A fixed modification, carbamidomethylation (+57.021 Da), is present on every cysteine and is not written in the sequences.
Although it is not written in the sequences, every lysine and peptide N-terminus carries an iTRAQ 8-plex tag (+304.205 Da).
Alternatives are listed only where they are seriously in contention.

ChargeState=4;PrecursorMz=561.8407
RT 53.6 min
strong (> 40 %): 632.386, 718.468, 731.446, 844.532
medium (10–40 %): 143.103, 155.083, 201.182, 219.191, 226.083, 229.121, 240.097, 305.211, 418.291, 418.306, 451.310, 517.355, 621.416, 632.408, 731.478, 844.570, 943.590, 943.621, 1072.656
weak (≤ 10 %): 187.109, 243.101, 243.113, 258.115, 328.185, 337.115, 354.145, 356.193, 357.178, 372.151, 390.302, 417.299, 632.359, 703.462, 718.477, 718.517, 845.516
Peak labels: 451.310 is y1+ +K; 621.416 is y3+ +GI; 718.477 is y4+ +P; 418.291 is b1+ +I; 517.355 is b2+ +V; 632.386 is b3+ +D; 731.446 is b4+ +V; 844.532 is b5+ +L; 943.621 is b6+ +V; 1072.656 is b7+ +E; 390.302 is a1+; 703.462 is a4+; 155.083 is PG internal; 243.101 is QN internal; 328.185 is DVL internal; 356.193 is QNI internal; 357.178 is VEQ internal; 372.151 is EQN internal; 305.211 is cleaved tag
Peptide: IVDVLVEQNIVPGIK (very strong, 99%)
Chemical formula: C89[13C]14H178N24[15N]2O28
Calculated mass: 2243.3714 Da
Mass error: -16.8 ppm
Intensity explained: 57%
Cleavages seen: 10 of 14
Measured neutral mass: 2243.334 Da
Residues whose order the peaks leave open: Q8-V11, G13-I14

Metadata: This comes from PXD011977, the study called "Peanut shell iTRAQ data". organism=Arachis hypogaea. Experimental condition: run type: fraction series; material: shell; extract: high-pH reversed-phase peptide fraction; itraq channels: mixed treatment conditions. Proteolytic enzyme: trypsin. Measured on TripleTOF 5600.